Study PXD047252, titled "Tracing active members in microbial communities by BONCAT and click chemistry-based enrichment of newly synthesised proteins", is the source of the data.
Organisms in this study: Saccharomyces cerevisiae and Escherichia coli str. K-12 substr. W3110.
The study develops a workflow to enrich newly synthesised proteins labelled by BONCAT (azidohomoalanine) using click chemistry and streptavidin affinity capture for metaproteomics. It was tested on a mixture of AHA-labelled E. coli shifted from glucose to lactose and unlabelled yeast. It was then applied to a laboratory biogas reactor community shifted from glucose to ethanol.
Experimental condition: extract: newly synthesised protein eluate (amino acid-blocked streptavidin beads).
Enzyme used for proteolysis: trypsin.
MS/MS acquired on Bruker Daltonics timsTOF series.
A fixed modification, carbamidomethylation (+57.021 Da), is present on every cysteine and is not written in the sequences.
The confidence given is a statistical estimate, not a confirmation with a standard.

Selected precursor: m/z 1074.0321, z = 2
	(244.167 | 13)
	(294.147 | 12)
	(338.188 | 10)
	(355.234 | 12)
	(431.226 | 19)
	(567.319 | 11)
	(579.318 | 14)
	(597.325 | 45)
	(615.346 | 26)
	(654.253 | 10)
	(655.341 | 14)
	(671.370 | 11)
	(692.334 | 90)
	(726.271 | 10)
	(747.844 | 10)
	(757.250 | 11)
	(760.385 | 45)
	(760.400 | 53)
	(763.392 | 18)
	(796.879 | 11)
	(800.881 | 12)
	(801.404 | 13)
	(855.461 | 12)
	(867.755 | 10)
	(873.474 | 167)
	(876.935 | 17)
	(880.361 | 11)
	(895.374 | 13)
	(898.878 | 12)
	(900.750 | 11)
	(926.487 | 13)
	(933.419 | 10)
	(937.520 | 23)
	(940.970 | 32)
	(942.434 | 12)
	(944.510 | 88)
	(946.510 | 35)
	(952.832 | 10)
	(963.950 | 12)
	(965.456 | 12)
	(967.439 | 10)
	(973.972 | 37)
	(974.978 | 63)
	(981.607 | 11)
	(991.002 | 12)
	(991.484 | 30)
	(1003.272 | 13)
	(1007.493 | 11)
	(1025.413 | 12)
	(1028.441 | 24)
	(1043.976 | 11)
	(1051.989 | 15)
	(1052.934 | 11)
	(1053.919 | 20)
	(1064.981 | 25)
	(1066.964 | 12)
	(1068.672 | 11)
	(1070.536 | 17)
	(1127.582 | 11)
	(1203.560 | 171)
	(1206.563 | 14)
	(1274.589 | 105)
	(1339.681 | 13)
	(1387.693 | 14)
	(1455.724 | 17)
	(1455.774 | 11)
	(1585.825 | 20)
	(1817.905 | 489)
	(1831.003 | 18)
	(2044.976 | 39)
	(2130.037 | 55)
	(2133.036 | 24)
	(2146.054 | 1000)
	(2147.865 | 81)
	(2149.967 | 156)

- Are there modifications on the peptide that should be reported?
  No reportable modification.

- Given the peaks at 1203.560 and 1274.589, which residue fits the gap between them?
  Delta = 71.029; match: alanine (A) (residue mass 71.037).

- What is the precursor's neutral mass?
  2146.050 Da, where the mass equals 2 times (m/z − 1.00728).

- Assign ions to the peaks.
  338.19 [y2 +YR]; 692.33 [y5 +PEQ]; 991.48 [y8 +AEV]; 1203.56 [y10 +PD]; 1274.59 [y11 +A]; 1387.69 [y12 +I]; 1817.91 [y16]; 973.97 [y17++ +E]; 597.33 [b6]; 760.39 [b7 +Y]; 873.47 [b8 +I]; 944.51 [b9 +A]; 1455.72 [b14]; 965.46 [y17-NH3++]; 579.32 [b6-H2O]; 855.46 [b8-H2O]; 926.49 [b9-H2O]; 431.23 [int PGLY]; 615.35 [int PGLYIA]

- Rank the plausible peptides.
  TVEPGLYIAPDAEVPEQYR
Match probability: 0.99

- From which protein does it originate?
  Xaa-Pro aminopeptidase (pepP, P15034, Escherichia coli), residues 382 to 400.

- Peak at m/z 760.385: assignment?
  m/z 760.385 is identified as b7, representing the first 7 residues (TVEPGLY), charge 1+.

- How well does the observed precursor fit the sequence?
  The theoretical value, m/z 1074.0364, yields a relative error of -4.0 ppm.

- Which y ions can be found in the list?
  y2, y5, y8, y10, y11, y12, y16 and y17.